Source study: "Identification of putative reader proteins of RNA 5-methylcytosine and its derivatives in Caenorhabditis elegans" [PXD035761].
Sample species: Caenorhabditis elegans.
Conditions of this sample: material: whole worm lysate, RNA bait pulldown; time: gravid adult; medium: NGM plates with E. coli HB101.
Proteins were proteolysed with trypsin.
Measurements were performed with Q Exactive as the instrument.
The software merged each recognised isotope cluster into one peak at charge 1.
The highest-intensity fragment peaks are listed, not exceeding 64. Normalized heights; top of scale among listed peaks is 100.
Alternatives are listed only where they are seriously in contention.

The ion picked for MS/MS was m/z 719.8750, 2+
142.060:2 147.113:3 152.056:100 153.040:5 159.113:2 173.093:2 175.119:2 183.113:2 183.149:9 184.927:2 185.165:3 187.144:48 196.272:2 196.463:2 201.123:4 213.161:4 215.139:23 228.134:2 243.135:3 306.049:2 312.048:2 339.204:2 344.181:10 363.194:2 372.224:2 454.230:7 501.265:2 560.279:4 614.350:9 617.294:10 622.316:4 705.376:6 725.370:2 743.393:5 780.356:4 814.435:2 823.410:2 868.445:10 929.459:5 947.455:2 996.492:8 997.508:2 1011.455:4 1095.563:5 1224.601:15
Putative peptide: TIEVQYSELQTK
Estimated confidence: very strong
Close rivals: none
Chemical formula: C63H103N15O23; Calculated mass: 1437.7351 Da; Intensity explained: 37%; Bond coverage: 6 of 11; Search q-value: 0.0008; Source protein: Myosin-3 (myo-3, P12844); Protein positions: 1264-1275; Protein's organism: Caenorhabditis elegans; Residues whose order the peaks leave open: T1-I2, S7-T11
Labelled peaks: {"a2": 187.144, "b2": 215.139, "y10": 1224.601, "b3": 344.181, "y7": 868.445, "y8": 996.492, "y6": 705.376, "y9": 1095.563, "y1": 147.113}